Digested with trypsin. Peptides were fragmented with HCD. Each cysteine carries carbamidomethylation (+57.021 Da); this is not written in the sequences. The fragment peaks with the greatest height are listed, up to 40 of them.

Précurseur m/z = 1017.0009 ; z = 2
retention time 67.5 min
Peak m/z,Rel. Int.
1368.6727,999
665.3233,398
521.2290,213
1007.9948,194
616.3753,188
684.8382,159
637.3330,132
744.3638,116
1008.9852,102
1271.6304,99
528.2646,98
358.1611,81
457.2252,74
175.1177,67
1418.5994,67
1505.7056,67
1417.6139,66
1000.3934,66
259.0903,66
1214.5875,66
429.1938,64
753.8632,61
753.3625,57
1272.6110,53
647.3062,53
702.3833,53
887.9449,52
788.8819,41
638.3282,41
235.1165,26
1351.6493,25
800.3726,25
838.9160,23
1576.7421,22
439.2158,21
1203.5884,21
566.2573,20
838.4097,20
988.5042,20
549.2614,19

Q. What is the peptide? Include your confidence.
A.
1. EEVVAHPGPEEQDSLLQR (99%)

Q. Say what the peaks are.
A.
175.12,y1
235.12,internal-HP
259.09,b2
358.16,b3
439.22,b4-H2O
457.23,b4
528.26,b5
616.38,y5
647.31,b6-H2O
665.32,b6
684.84,y12²⁺
744.36,b7-H2O
753.36,y13²⁺
753.86,y13²⁺ M+1
788.88,y14²⁺
800.37,b15-H2O²⁺
838.41,y15²⁺
838.92,y15²⁺ M+1
887.94,y16²⁺
988.50,y8
1007.99,parent-H2O²⁺
1214.59,y10
1271.63,y11
1351.65,y12-NH3
1368.67,y12
1417.61,b13
1505.71,y13
1576.74,y14

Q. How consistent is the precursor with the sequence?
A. The computed m/z is 1017.0004; the error is therefore +0.5 ppm.

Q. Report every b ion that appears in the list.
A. b2, b3, b4, b5, b6 and b13.

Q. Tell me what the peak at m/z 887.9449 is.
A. At m/z 887.9449 the ion is y16²⁺, which denotes the last 16 residues (VVAHPGPEEQDSLLQR), charge 2+.

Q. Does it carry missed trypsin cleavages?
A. Missed cleavages: none.